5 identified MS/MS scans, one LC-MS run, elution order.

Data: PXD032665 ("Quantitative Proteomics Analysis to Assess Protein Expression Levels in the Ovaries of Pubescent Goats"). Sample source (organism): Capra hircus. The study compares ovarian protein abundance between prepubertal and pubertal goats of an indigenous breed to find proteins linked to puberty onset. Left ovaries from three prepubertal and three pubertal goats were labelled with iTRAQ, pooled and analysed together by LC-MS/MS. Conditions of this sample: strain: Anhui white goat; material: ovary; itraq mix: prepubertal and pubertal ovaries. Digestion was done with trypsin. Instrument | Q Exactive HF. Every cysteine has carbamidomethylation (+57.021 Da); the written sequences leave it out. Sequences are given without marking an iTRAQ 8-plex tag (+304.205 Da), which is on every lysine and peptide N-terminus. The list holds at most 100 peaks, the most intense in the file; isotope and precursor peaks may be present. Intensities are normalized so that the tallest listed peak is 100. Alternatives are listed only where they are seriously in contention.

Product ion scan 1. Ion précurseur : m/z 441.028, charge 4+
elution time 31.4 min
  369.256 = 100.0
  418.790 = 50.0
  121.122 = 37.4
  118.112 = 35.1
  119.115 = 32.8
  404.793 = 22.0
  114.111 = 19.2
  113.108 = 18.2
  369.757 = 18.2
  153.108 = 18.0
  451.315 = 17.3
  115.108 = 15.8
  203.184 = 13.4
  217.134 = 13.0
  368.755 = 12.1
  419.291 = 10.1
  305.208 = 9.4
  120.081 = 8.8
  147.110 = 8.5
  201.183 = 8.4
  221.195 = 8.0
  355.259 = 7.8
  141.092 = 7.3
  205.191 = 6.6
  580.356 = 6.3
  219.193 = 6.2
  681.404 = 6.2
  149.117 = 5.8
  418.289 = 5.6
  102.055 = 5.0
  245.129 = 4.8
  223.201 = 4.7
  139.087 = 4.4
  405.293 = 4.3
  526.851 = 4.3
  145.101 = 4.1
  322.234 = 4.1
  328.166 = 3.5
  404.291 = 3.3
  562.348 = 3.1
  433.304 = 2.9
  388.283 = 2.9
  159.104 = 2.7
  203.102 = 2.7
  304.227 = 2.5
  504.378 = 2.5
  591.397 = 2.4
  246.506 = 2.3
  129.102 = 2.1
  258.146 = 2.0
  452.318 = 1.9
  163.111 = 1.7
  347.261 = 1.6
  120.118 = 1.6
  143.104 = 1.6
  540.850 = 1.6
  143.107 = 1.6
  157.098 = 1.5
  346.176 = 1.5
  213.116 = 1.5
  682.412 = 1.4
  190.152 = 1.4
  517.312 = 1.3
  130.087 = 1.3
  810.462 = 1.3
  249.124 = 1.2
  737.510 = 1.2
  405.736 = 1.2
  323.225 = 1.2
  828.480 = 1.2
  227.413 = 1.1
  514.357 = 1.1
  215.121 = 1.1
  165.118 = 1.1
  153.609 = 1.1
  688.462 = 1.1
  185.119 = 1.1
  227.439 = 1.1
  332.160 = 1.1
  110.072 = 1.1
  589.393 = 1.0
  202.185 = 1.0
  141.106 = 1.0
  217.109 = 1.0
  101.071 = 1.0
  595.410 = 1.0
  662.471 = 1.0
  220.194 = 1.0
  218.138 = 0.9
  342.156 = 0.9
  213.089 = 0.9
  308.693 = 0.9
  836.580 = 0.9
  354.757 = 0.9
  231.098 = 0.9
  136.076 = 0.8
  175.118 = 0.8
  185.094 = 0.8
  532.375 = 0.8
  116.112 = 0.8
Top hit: KVPFTEK (secure, 99%)
Protein match: X-ray repair cross-complementing protein 6 (XRCC6, A0A8C2P7H1)
Measured neutral mass: 1760.083 Da
Order not shown by the fragments: none
Peaks accounted for: {"102.055": "immonium E", "113.108": "reporter ion", "114.111": "reporter ion", "115.108": "reporter ion", "116.112": "reporter ion", "118.112": "reporter ion", "119.115": "reporter ion", "120.118": "reporter ion", "121.122": "reporter ion", "203.102": "int. TE-CO", "231.098": "int. TE", "245.129": "int. PF", "249.124": "int. FT", "305.208": "whole tag", "369.256": "b1^2+", "369.757": "b1^2+ 13C", "405.736": "y4-H2O^2+", "418.790": "b2^2+", "419.291": "b2^2+ 13C", "433.304": "y1-H2O", "451.315": "y1", "452.318": "y1 13C", "540.850": "b4^2+", "562.348": "y2-H2O", "580.356": "y2", "681.404": "y3", "682.412": "y3 13C", "737.510": "b1", "810.462": "y4-H2O", "828.480": "y4", "836.580": "b2"}

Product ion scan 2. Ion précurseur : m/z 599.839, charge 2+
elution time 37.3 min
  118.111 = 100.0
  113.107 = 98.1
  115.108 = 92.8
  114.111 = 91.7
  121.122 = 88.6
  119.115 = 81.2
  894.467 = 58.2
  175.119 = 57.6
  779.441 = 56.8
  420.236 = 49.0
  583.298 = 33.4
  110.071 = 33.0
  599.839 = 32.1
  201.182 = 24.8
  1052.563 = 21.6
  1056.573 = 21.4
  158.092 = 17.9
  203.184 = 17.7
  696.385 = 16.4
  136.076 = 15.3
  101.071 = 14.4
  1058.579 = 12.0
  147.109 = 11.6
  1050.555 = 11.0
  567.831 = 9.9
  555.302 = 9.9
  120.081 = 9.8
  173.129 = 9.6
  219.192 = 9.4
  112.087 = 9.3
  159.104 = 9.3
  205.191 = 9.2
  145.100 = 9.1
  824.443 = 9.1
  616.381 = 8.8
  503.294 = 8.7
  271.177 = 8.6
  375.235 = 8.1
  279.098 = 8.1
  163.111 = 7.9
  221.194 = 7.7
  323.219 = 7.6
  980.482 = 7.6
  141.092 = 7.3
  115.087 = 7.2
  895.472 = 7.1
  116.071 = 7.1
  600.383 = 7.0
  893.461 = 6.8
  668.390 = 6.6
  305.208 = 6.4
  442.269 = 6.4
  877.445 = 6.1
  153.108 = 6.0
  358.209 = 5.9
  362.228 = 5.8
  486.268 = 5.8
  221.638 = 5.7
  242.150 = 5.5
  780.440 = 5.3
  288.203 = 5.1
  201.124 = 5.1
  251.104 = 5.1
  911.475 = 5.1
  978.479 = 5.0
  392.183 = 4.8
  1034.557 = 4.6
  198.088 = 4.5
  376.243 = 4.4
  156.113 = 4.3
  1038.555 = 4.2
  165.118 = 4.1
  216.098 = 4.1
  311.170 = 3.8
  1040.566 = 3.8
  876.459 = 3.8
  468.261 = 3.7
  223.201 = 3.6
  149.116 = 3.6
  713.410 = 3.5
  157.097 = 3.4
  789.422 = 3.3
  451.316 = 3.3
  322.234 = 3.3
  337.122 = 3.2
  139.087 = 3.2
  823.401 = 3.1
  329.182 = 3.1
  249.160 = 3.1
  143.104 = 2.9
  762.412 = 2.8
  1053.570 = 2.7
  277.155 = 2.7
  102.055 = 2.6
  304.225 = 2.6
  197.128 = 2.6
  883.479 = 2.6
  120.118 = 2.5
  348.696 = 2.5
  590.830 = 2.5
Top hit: DYLQSLR (secure, 99%)
Protein match: Solute carrier family 35 member A4 (A0A452G462)
Measured neutral mass: 1197.663 Da
Order not shown by the fragments: none
Peaks accounted for: {"101.071": "immonium Q", "112.087": "immonium R-NH3", "113.107": "reporter ion", "114.111": "reporter ion", "115.108": "reporter ion", "118.111": "reporter ion", "119.115": "reporter ion", "120.118": "reporter ion", "121.122": "reporter ion", "136.076": "immonium Y", "158.092": "y1-NH3", "173.129": "int. SL-CO", "175.119": "y1", "198.088": "int. QS-H2O", "201.124": "int. SL", "216.098": "int. QS", "242.150": "int. LQ", "249.160": "int. YL-CO", "271.177": "y2-NH3", "277.155": "int. YL", "288.203": "y2", "311.170": "int. LQS-H2O", "329.182": "int. LQS", "358.209": "y3-NH3", "375.235": "y3", "420.236": "b1", "442.269": "int. LQSL", "486.268": "y4-NH3", "503.294": "y4", "555.302": "a2", "583.298": "b2", "590.830": "p-H2O^2+", "599.839": "p^2+", "616.381": "y5", "668.390": "a3", "696.385": "b3", "762.412": "y6-NH3", "779.441": "y6", "780.440": "y6 13C", "824.443": "b4", "883.479": "a5", "893.461": "b5-H2O", "911.475": "b5"}

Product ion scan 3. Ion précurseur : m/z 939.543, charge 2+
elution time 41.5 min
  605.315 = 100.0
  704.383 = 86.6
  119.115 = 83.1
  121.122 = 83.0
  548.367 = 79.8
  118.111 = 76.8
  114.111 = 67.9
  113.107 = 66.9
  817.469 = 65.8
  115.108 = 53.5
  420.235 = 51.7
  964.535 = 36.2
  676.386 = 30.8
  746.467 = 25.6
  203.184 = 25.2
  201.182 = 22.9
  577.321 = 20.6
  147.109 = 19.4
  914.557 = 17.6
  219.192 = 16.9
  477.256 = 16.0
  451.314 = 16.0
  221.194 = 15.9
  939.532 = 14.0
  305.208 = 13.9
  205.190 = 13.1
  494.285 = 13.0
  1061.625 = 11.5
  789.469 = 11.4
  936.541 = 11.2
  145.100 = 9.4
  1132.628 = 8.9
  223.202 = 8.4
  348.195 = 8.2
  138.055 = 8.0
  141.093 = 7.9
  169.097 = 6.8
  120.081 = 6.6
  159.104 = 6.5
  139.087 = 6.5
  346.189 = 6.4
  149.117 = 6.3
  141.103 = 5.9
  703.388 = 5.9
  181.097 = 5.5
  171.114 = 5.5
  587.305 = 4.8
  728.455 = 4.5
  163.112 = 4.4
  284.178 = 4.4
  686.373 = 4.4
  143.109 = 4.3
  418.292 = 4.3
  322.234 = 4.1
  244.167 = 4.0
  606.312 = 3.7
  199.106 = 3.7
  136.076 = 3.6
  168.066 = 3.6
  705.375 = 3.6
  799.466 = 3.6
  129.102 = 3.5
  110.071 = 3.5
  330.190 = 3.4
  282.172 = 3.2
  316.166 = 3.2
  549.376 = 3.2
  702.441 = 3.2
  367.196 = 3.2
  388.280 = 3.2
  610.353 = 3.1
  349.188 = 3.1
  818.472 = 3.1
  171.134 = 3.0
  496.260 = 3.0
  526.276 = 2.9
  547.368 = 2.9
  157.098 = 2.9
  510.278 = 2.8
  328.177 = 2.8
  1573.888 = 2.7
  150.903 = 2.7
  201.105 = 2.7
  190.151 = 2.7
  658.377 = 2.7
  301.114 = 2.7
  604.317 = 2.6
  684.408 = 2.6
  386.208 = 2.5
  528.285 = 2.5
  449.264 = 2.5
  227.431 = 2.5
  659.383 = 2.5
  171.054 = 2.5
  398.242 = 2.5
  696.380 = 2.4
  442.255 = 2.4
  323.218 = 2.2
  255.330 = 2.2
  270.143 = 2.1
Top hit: DGQVIFPAPTPK (secure, 99%)
Measured neutral mass: 1877.071 Da
Order not shown by the fragments: P7-A8, P9-T10
Peaks accounted for: {"113.107": "reporter ion", "114.111": "reporter ion", "115.108": "reporter ion", "118.111": "reporter ion", "119.115": "reporter ion", "121.122": "reporter ion", "141.103": "int. PA-CO", "169.097": "int. PA", "181.097": "int. PT-H2O", "199.106": "int. PT", "270.143": "int. APT", "305.208": "whole tag", "316.166": "int. FPA", "367.196": "int. PAPT", "420.235": "b1", "449.264": "a2", "451.314": "y1", "477.256": "b2", "548.367": "y2", "577.321": "a3", "587.305": "b3-H2O", "605.315": "b3", "676.386": "a4", "686.373": "b4-H2O", "704.383": "b4", "728.455": "y4-H2O", "746.467": "y4", "789.469": "a5", "799.466": "b5-H2O", "817.469": "b5", "818.472": "b5 13C", "914.557": "y6", "936.541": "a6", "964.535": "b6", "1061.625": "y7", "1132.628": "b8"}

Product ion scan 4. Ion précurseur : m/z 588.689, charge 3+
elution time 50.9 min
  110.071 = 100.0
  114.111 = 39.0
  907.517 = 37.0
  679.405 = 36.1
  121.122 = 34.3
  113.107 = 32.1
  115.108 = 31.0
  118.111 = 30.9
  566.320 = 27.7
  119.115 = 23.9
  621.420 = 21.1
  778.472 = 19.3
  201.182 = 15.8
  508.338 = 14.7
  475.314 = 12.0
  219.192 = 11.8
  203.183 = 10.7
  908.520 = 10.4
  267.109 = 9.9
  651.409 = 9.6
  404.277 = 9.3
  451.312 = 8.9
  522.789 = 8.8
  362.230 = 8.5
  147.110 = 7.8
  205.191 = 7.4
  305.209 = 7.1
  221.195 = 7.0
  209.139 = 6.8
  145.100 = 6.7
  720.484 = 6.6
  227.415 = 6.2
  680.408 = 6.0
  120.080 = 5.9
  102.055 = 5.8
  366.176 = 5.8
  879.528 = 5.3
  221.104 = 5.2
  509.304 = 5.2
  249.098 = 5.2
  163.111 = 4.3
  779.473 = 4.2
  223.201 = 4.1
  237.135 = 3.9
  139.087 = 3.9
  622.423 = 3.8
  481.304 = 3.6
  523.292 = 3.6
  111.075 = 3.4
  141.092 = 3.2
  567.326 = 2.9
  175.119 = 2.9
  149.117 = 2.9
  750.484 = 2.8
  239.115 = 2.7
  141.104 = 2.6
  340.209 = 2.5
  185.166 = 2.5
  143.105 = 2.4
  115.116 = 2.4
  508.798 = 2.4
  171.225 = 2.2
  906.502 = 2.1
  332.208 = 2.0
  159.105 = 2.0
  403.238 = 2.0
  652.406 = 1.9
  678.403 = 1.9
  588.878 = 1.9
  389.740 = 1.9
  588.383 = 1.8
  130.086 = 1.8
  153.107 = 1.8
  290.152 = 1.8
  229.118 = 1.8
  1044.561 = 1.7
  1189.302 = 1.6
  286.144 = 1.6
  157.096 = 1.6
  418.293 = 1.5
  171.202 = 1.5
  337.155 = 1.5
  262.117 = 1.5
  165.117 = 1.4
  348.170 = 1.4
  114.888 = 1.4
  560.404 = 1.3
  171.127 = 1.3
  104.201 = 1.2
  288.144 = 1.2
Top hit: GFGLVEHVLGK (secure, 99%)
Measured neutral mass: 1763.045 Da
Order not shown by the fragments: none
Peaks accounted for: {"102.055": "immonium E", "110.071": "immonium H", "111.075": "immonium H 13C", "113.107": "reporter ion", "114.111": "reporter ion", "115.108": "reporter ion", "115.116": "reporter ion", "118.111": "reporter ion", "119.115": "reporter ion", "121.122": "reporter ion", "209.139": "int. HV-CO", "229.118": "int. VE", "237.135": "int. HV", "249.098": "int. EH-H2O", "267.109": "int. EH", "305.209": "whole tag", "362.230": "b1", "366.176": "int. VEH", "451.312": "y1", "481.304": "a2", "508.338": "y2", "509.304": "b2", "522.789": "b7^2+", "523.292": "b7^2+ 13C", "566.320": "b3", "567.326": "b3 13C", "621.420": "y3", "622.423": "y3 13C", "651.409": "a4", "652.406": "a4 13C", "679.405": "b4", "680.408": "b4 13C", "720.484": "y4", "778.472": "b5", "779.473": "b5 13C", "907.517": "b6", "908.520": "b6 13C", "1044.561": "b7"}

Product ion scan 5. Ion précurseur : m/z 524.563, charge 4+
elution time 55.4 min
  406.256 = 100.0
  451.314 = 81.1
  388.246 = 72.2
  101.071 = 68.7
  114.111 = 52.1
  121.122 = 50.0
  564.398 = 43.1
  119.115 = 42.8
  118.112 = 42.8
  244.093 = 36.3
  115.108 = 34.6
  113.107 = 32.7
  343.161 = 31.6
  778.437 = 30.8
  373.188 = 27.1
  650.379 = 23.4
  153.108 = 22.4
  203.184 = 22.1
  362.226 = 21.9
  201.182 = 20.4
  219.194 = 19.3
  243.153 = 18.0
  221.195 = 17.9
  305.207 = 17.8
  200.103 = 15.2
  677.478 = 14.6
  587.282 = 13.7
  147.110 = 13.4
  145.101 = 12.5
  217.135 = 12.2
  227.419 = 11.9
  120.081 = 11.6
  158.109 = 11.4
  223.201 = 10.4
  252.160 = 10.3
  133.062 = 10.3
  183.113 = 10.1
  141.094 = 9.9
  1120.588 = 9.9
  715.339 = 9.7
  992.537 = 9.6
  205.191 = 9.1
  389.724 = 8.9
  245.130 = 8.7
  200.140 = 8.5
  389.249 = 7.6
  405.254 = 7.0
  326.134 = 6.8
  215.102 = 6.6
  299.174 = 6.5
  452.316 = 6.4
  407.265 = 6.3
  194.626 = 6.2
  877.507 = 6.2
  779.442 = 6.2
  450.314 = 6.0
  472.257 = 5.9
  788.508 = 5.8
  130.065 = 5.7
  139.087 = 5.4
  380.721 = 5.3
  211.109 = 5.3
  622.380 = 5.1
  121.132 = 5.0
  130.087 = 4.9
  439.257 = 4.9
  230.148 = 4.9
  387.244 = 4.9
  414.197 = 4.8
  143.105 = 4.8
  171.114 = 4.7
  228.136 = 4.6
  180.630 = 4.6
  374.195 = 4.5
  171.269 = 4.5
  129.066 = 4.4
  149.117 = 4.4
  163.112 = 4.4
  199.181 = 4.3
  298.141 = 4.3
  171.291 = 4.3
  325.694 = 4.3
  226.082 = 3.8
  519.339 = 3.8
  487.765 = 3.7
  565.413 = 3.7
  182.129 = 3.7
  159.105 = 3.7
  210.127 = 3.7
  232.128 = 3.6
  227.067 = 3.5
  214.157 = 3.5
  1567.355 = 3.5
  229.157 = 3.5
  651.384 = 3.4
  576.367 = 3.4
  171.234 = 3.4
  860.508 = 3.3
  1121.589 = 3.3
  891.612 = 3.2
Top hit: TPFQVDQVAQLLK (secure, 99%)
Measured neutral mass: 2094.223 Da
Order not shown by the fragments: P2-F3, V8-Q10
Peaks accounted for: {"101.071": "immonium Q", "113.107": "reporter ion", "114.111": "reporter ion", "115.108": "reporter ion", "118.112": "reporter ion", "119.115": "reporter ion", "121.122": "reporter ion", "343.161": "int. QVD", "373.188": "int. PFQ", "374.195": "int. PFQ 13C", "406.256": "b1", "414.197": "int. DQVA", "451.314": "y1", "452.316": "y1 13C", "472.257": "int. PFQV", "564.398": "y2", "587.282": "int. PFQVD", "622.380": "a3", "650.379": "b3", "651.384": "b3 13C", "677.478": "y3", "715.339": "int. PFQVDQ", "778.437": "b4", "779.442": "b4 13C", "788.508": "y4-NH3", "877.507": "b5", "992.537": "b6", "1120.588": "b7", "1121.589": "b7 13C"}